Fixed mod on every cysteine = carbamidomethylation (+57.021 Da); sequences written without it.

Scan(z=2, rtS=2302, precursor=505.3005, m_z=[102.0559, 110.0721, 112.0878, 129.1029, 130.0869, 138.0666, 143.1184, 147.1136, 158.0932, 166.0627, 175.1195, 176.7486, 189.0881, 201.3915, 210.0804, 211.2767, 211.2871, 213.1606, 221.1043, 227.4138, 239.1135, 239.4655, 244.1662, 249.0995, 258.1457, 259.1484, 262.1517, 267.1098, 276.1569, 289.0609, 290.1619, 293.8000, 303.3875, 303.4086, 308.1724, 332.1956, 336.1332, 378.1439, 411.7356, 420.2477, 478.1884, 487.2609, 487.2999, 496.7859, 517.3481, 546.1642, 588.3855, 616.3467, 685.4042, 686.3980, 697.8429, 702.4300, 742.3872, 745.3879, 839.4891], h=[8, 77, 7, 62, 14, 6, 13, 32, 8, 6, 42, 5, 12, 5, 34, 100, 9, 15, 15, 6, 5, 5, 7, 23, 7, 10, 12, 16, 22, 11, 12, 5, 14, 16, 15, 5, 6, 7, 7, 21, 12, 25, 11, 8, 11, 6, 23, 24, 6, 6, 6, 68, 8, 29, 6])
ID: GLHNATIKR
Confidence in the match: near certain
PTMs: none
Molecular formula: C43H76N16O12
Theoretical neutral mass: 1008.5829 Da
Error: +3.5 ppm
Matched intensity: 34%
Bond coverage: 5 of 8
From protein: Cyclope, isoform A (cype, Q9VMS1)
Location: 16-24
Residues the ladder does not order: G1-L2, T6-K8
Fragment assignments:
imm H 110.07
imm R-NH3 112.09
a2 143.12
y1-NH3 158.09
y1 175.12
b3-H2O 290.16
b3 308.17
y7-NH3²⁺ 411.74
y7²⁺ 420.25
precursor-NH3²⁺ 496.79
y4 517.35
y5 588.39
y6-NH3 685.40
y6 702.43
y7 839.49

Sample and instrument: This sample is of Drosophila melanogaster origin. Digested with trypsin. The technique used to fragment the peptides was HCD.